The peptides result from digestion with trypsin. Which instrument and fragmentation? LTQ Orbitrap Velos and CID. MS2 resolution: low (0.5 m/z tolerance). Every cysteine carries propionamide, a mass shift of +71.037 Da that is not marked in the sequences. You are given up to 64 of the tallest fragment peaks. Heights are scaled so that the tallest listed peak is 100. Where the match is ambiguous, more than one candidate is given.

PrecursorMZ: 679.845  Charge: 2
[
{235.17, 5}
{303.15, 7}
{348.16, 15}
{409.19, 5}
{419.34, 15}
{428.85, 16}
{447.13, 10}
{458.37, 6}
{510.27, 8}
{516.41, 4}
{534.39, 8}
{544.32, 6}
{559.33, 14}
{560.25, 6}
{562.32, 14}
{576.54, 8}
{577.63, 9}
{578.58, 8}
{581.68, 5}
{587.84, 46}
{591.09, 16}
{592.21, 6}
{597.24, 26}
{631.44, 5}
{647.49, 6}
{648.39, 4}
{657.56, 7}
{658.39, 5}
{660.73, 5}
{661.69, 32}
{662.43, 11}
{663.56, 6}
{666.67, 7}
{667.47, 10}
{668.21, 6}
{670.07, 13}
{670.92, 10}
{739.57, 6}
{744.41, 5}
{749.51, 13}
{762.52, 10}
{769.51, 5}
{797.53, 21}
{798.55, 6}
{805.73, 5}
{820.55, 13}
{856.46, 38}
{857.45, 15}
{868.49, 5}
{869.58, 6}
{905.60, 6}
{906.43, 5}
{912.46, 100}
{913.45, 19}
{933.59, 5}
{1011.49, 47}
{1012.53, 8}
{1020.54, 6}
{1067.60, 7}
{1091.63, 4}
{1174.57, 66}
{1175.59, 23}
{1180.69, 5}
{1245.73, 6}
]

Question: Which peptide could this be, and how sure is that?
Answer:
1. IAYVDLSSTFDK 99%

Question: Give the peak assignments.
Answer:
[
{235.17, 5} n/a
{303.15, 7} n/a
{348.16, 15} b3
{409.19, 5} y3
{419.34, 15} a4
{428.85, 16} n/a
{447.13, 10} b4
{458.37, 6} n/a
{510.27, 8} y4
{516.41, 4} n/a
{534.39, 8} a5
{544.32, 6} b5-H2O
{559.33, 14} n/a
{560.25, 6} n/a
{562.32, 14} b5
{576.54, 8} n/a
{577.63, 9} n/a
{578.58, 8} n/a
{581.68, 5} n/a
{587.84, 46} y10(2+)
{591.09, 16} n/a
{592.21, 6} n/a
{597.24, 26} y5
{631.44, 5} n/a
{647.49, 6} n/a
{648.39, 4} n/a
{657.56, 7} n/a
{658.39, 5} n/a
{660.73, 5} n/a
{661.69, 32} n/a
{662.43, 11} n/a
{663.56, 6} n/a
{666.67, 7} n/a
{667.47, 10} n/a
{668.21, 6} n/a
{670.07, 13} n/a
{670.92, 10} n/a
{739.57, 6} n/a
{744.41, 5} b7-H2O
{749.51, 13} n/a
{762.52, 10} b7
{769.51, 5} n/a
{797.53, 21} y7
{798.55, 6} y7 M+1
{805.73, 5} n/a
{820.55, 13} n/a
{856.46, 38} n/a
{857.45, 15} n/a
{868.49, 5} n/a
{869.58, 6} n/a
{905.60, 6} n/a
{906.43, 5} n/a
{912.46, 100} y8
{913.45, 19} y8 M+1
{933.59, 5} n/a
{1011.49, 47} y9
{1012.53, 8} y9 M+1
{1020.54, 6} n/a
{1067.60, 7} n/a
{1091.63, 4} n/a
{1174.57, 66} y10
{1175.59, 23} y10 M+1
{1180.69, 5} n/a
{1245.73, 6} y11
]

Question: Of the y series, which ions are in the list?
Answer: y3, y4, y5, y7, y8, y9, y10 and y11.

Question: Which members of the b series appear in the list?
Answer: b3, b4, b5 and b7.

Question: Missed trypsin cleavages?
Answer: Zero.

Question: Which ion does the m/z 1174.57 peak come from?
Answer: The peak at m/z 1174.57 is y10: the last 10 residues (YVDLSSTFDK), charge 1+.